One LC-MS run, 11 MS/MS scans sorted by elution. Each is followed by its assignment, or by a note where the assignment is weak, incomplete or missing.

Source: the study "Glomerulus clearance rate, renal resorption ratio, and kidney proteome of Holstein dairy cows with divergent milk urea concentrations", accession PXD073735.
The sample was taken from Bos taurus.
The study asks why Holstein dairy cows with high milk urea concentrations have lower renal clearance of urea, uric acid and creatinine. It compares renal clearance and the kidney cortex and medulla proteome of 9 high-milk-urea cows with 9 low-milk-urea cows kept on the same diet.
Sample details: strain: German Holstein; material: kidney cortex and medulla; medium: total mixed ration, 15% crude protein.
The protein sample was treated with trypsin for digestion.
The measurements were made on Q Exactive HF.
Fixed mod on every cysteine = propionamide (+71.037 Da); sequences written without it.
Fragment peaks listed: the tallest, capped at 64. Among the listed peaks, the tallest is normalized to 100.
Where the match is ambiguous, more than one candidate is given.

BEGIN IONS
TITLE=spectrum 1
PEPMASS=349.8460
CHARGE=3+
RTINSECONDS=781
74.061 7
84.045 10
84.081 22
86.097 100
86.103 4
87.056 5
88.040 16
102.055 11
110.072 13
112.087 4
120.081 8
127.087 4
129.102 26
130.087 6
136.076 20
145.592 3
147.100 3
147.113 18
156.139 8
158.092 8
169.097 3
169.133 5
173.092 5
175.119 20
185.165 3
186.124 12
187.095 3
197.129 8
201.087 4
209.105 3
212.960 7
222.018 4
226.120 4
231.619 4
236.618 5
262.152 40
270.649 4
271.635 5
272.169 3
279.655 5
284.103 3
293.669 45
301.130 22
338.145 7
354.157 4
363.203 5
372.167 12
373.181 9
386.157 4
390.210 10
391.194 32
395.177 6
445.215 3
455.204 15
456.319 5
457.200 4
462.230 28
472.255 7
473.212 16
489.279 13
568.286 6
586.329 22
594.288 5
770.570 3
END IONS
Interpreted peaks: 74.061 imm(T), 84.045 imm(E-18), 86.097 imm(L/I), 102.055 imm(E), 110.072 imm(H), 112.087 imm(R-17), 136.076 imm(Y), 158.092 y1-17, 173.092 int AT, 175.119 y1, 187.095 y3-18^2+, 201.087 int AE, 209.105 int HA, 231.619 y4^2+, 262.152 y2, 301.130 b2, 354.157 b3-18, 372.167 b3, 373.181 y3-18, 391.194 y3, 455.204 b4-18, 462.230 y4, 473.212 b4, 568.286 b5-18
Putative peptide: YHATIAESR
ID confidence: very strong, 99%
Elemental formula: C45H70N14O15

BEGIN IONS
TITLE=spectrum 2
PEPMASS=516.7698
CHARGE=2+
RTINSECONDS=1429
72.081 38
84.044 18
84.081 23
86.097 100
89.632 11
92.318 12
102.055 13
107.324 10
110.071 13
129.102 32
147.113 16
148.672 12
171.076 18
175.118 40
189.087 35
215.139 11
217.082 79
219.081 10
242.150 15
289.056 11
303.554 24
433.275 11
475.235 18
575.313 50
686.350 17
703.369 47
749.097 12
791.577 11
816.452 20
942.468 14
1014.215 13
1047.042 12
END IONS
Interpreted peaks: 84.044 imm(E-18), 86.097 imm(L/I), 102.055 imm(E), 175.118 y1, 189.087 a2, 217.082 b2, 242.150 int IQ, 575.313 y5, 686.350 y6-17, 703.369 y6, 816.452 y7
Putative peptide: SEIQSEALR
ID confidence: very strong, 98%
Elemental formula: C42H73N13O17

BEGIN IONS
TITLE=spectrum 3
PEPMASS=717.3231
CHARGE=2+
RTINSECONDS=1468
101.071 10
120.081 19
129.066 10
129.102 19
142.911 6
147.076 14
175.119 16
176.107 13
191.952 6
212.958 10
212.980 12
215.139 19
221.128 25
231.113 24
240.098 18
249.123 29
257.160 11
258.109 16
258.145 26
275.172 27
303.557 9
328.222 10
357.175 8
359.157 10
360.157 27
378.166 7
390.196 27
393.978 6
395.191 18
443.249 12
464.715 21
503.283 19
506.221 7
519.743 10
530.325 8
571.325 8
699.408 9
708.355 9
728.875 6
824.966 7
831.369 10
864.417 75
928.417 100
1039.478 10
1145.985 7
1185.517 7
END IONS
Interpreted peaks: 101.071 imm(Q), 120.081 imm(F), 175.119 y1, 221.128 a2, 231.113 b2-18, 249.123 b2, 359.157 int TEQ, 360.157 b3-18, 378.166 b3, 464.715 y8^2+, 506.221 b4, 519.743 y9-18^2+, 831.369 y7, 864.417 y8-64, 928.417 y8, 1185.517 y10
Putative peptide: FTEQPSTM[+15.9949]SYAR
ID confidence: strong, 90%
Elemental formula: C61H92N16O22S

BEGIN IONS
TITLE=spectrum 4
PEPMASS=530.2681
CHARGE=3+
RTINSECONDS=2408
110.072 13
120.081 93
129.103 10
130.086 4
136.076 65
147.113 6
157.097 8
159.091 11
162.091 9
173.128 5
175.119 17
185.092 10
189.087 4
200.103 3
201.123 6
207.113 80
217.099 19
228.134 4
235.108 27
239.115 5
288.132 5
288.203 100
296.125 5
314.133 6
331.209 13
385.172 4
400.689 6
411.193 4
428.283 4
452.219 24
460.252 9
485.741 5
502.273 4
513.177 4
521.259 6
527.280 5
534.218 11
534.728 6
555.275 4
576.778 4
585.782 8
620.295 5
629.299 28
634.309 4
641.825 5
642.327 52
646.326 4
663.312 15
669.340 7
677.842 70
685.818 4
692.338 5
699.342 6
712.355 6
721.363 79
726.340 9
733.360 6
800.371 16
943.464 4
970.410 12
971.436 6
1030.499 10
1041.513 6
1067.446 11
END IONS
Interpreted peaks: 120.081 imm(F), 129.103 int GV-28, 157.097 int GV, 159.091 imm(W), 175.119 y1, 207.113 a2, 217.099 b2-18, 235.108 b2, 288.132 b3-18, 331.209 y3, 385.172 int PAES, 460.252 y4, 629.299 y5-17, 642.327 y11^2+, 646.326 y5, 669.340 y12-17^2+, 677.842 y12^2+, 712.355 y13-18^2+, 721.363 y13^2+, 733.360 y6, 943.464 b9, 1030.499 y9
Putative peptide: FSAPRPAESWEGVR
ID confidence: very strong, 99%
Elemental formula: C71H105N21O21

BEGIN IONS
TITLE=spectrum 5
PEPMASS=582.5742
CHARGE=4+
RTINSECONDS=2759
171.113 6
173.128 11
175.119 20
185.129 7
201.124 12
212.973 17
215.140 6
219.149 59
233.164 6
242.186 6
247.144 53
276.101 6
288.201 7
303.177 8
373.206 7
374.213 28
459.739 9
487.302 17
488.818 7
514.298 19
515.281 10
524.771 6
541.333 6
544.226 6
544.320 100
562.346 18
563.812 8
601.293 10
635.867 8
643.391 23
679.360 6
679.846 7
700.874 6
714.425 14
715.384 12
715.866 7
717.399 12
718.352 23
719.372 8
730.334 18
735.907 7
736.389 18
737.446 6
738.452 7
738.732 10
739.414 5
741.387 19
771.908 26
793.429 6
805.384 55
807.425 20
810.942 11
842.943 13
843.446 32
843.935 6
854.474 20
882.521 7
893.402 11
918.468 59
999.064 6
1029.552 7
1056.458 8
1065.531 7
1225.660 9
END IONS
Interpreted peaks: 175.119 y1, 185.129 b2, 276.101 int AM[+15.9949]G, 303.177 y2, 374.213 y3, 487.302 y4, 544.320 y5, 643.391 y6, 700.874 b13^2+, 714.425 y7, 736.389 b14^2+, 738.732 y22^3+, 771.908 b15^2+, 807.425 b16^2+, 842.943 b17^2+
Putative peptide: IAM[+15.9949]GAFDKTRPPVAAAAVGLAQR
ID confidence: very strong, 99%
Elemental formula: C102H171N31O29S
Likely also present: IKPTRPIGLFM[+15.9949]YYENNPEK, 4+, precursor 582.30. Ions: 242.186 b2, 373.206 y3, 601.293 y5, 730.334 y6, 893.402 y7, 1056.458 y8

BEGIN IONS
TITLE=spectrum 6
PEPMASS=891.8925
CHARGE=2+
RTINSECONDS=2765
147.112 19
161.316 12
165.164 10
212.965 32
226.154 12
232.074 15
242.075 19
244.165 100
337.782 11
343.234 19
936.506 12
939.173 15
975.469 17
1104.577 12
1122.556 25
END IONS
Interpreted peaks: 147.112 y1, 226.154 y2-18, 232.074 b2, 244.165 y2, 343.234 y3, 1122.556 y9
Putative peptide: GCDEGQFNEQNFVPK
ID confidence: strong, 90%
Elemental formula: C76H111N21O27S

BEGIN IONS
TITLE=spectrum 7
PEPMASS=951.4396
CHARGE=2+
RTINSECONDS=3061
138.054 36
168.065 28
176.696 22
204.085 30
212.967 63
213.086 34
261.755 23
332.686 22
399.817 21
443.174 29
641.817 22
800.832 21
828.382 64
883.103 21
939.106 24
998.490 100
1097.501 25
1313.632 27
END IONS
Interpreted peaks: 213.086 b2-18, 443.174 b4-18, 828.382 y6, 998.490 y8, 1313.632 y11
Putative peptide: ETETQDTVGIYQNFEK
ID confidence: weak, 60%

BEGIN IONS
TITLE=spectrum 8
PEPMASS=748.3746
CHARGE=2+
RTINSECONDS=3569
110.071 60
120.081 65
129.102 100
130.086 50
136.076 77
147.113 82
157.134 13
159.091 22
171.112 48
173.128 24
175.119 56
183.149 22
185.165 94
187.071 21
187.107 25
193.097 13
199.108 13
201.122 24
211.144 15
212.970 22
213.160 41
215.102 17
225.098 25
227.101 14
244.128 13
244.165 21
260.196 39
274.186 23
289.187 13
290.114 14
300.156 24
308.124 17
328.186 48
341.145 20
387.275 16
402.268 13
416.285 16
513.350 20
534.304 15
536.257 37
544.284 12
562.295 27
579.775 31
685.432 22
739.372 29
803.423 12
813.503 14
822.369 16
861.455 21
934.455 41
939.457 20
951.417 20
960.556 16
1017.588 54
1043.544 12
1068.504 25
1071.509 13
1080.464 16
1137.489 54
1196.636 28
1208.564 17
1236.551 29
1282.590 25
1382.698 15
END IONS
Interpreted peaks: 110.071 imm(H), 129.102 y1-18, 130.086 y1-17, 147.113 y1, 260.196 y2, 416.285 y4, 534.304 a5, 536.257 y9^2+, 544.284 b5-18, 562.295 b5, 579.775 y10^2+, 739.372 p-18^2+, 803.423 y7, 822.369 b7, 934.455 y8, 951.417 b8, 1071.509 y9, 1080.464 b9, 1137.489 b10, 1208.564 a11, 1236.551 b11
Putative peptide: [-17.0265]-QLLSHMEEEGVIK
ID confidence: very strong, 99%
Elemental formula: C65H106N16O22S
Likely also present: LVDVEEMNYLAAK, 2+, precursor 747.88. Ions: 213.160 b2, 289.187 y3, 328.186 b3, 402.268 y4, 939.457 y8, 1068.504 y9, 1282.590 y11

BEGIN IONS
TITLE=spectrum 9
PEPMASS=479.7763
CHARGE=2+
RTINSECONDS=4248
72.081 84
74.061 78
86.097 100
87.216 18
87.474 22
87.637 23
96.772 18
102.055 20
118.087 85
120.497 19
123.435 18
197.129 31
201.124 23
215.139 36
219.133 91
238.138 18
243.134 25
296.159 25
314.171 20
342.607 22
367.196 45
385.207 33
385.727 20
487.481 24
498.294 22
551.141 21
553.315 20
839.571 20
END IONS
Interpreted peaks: 72.081 imm(V), 74.061 imm(T), 86.097 imm(L/I), 102.055 a1, 118.087 y1, 201.124 y2-18, 215.139 a2, 219.133 y2, 243.134 b2, 296.159 b3-18, 314.171 b3, 367.196 b4-18, 385.207 b4, 498.294 b5
Putative peptide: EIAAIIETV
ID confidence: very strong, 99%
Elemental formula: C43H75N9O15

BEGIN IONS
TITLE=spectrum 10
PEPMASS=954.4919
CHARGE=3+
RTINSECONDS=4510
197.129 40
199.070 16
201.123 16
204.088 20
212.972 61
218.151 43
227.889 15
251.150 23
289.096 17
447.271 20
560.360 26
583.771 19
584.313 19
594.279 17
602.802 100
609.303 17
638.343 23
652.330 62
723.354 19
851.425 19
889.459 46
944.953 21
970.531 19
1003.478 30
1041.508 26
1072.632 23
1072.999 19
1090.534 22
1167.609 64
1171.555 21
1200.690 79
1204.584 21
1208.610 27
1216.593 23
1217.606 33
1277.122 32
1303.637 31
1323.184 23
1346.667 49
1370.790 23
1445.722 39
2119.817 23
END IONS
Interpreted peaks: 197.129 b2, 201.123 y2-17, 218.151 y2, 251.150 int IH, 447.271 b4, 560.360 b5, 594.279 b11-17^2+, 602.802 b11^2+, 609.303 y10^2+, 652.330 b12^2+, 723.354 y12^2+, 851.425 y22^3+, 889.459 y7, 1003.478 y8, 1090.534 b10, 1167.609 b21-18^2+, 1204.584 b11, 1217.606 y10, 1346.667 y11, 1445.722 y12
Putative peptide: PVIHIDQTGENVLVETLNHELYEAK
ID confidence: strong, 90%
Elemental formula: C127H201N33O42

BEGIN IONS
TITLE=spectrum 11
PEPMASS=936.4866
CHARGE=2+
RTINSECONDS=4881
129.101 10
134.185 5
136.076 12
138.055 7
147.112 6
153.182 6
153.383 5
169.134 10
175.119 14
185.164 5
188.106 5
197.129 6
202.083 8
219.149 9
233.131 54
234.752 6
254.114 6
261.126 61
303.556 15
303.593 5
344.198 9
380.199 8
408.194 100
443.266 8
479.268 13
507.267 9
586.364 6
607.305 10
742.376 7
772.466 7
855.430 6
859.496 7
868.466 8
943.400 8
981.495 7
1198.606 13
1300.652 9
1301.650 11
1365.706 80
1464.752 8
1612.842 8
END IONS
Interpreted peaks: 129.101 y1-18, 147.112 y1, 197.129 b2-64, 233.131 a2, 261.126 b2, 344.198 b3-64, 380.199 a3, 408.194 b3, 443.266 b4-64, 479.268 a4, 507.267 b4, 607.305 y5, 981.495 y8, 1365.706 y12, 1464.752 y13
Putative peptide: M[+15.9949]IFVPSSLNFLSLMEK
ID confidence: strong, 90%
Elemental formula: C86H138N18O24S2